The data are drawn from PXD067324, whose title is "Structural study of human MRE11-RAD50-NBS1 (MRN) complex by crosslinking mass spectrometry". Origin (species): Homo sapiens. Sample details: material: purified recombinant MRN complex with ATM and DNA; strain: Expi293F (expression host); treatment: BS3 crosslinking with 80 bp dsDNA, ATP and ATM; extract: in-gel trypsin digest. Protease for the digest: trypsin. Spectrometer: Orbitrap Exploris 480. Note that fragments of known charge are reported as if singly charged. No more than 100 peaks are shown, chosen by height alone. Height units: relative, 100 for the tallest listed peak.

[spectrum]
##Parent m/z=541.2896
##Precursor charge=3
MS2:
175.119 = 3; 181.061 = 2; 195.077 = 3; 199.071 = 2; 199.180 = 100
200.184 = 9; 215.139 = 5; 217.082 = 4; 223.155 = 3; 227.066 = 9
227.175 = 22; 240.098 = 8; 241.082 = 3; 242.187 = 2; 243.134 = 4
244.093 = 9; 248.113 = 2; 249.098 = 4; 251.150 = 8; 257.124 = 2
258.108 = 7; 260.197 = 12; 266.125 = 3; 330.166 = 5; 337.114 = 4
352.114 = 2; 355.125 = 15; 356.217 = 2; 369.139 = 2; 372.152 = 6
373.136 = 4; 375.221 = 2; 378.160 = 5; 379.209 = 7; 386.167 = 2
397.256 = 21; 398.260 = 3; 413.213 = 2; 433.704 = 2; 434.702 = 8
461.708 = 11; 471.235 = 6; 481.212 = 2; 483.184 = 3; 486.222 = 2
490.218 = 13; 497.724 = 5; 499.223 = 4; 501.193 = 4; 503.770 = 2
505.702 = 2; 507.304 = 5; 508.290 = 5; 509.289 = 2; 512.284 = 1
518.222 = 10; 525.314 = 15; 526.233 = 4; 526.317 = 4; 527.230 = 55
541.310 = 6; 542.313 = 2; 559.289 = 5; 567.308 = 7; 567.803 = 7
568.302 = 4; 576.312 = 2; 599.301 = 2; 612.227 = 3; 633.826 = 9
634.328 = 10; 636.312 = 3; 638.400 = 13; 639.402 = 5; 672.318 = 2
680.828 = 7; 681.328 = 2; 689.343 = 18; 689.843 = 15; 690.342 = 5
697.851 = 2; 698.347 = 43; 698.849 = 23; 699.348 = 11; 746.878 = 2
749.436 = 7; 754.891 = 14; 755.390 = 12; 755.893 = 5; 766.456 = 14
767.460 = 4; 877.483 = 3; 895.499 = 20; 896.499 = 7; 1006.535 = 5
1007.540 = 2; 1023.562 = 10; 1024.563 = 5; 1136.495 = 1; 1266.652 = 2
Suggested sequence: LIQ(+0.98)DQQEQIQHLK [very high, 99%]
Modified residues: deamidation on Q3
Elemental formula: C70H116N20O24
Monoisotopic mass: 1620.8471 Da
Mass error: -0.1 ppm
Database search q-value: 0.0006
Protein match: DNA repair protein RAD50 (RAD50, Q92878)
Protein positions: 852-864
Fragment ions:
260.197,y2
397.256,y3
525.314,y4
638.400,y5
766.456,y6
895.499,y7
1023.562,y8
512.284,y8++
576.312,y9++
1266.652,y10
633.826,y10++
698.347,y11++
754.891,y12++
227.175,b2
356.217,b3
599.301,b5
242.187,y2-H2O
507.304,y4-H2O
508.290,y4-NH3
749.436,y6-NH3
375.221,y6-NH3++
877.483,y7-H2O
1006.535,y8-NH3
503.770,y8-NH3++
567.308,y9-H2O++
567.803,y9-NH3++
689.343,y11-H2O++
199.180,a2
215.139,int IQ(+0.98)-CO
223.155,int HL-CO
240.098,int QE-H2O
243.134,int IQ(+0.98)
244.093,int DQ
251.150,int HL
257.124,int QQ
258.108,int QE
266.125,int QH
372.152,int DQQ
373.136,int Q(+0.98)DQ
379.209,int IQH
386.167,int QQE
486.222,int IQ(+0.98)DQ
501.193,int Q(+0.98)DQQ
200.184,a2 M+1
398.260,y3 M+1
509.289,y4-NH3 M+1
526.317,y4 M+1
568.302,y9-NH3++ M+1
634.328,y10++ M+1
639.402,y5 M+1
689.843,y11-H2O++ M+1
690.342,y11-H2O++ M+2
698.849,y11++ M+1
699.348,y11++ M+2
755.390,y12++ M+1
755.893,y12++ M+2
767.460,y6 M+1
896.499,y7 M+1
1007.540,y8-NH3 M+1
1024.563,y8 M+1